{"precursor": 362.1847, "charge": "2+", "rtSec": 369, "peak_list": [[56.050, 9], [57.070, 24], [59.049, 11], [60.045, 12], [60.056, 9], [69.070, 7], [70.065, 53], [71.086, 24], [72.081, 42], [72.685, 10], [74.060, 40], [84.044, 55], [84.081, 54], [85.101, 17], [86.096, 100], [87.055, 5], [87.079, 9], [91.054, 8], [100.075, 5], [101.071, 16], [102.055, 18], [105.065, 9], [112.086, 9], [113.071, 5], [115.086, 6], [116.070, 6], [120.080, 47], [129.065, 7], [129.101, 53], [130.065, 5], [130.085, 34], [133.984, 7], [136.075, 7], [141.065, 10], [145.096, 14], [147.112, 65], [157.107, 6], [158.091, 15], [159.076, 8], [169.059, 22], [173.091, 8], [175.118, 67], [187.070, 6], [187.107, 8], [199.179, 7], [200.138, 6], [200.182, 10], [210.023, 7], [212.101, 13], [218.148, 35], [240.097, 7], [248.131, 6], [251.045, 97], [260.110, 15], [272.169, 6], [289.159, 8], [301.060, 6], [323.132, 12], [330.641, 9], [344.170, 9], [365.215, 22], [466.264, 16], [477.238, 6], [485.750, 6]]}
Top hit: EGATFAK (0.98)
Formula: C32H50N8O11; Intensity explained: 39%; Cleavages seen: 5 of 6; Protein match: histidine kinase (NITMOv2_0569, A0A0K2G7U8); Protein's organism: Nitrospira moscoviensis; Precursor neutral mass: 722.355 Da; Residues whose order the peaks leave open: E1-G2
Labelled peaks:
- 147.112: y1
- 218.148: y2
- 365.215: y3
- 466.264: y4
- 187.070: b2
- 129.101: y1-H2O
- 130.085: y1-NH3
- 200.138: y2-H2O
- 169.059: b2-H2O
- 240.097: b3-H2O
- 102.055: a1
- 159.076: a2
- 74.060: Imm-T
- 84.044: Imm-E-H2O
- 84.081: Imm-K-NH3
- 120.080: Imm-F

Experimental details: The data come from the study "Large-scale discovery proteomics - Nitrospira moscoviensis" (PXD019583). The sample originates from Nitrospira moscoviensis. The sample: run type: fraction series; strain: M-1; genome: NZ_CP011801.1; material: cells; medium: NOB mineral salts medium with nitrite; setting: membrane bioreactor, steady state; extract: soluble protein fraction, high pH reversed-phase fractionated; fraction: high pH fraction 1. enzyme=trypsin. MS instrument: Q Exactive.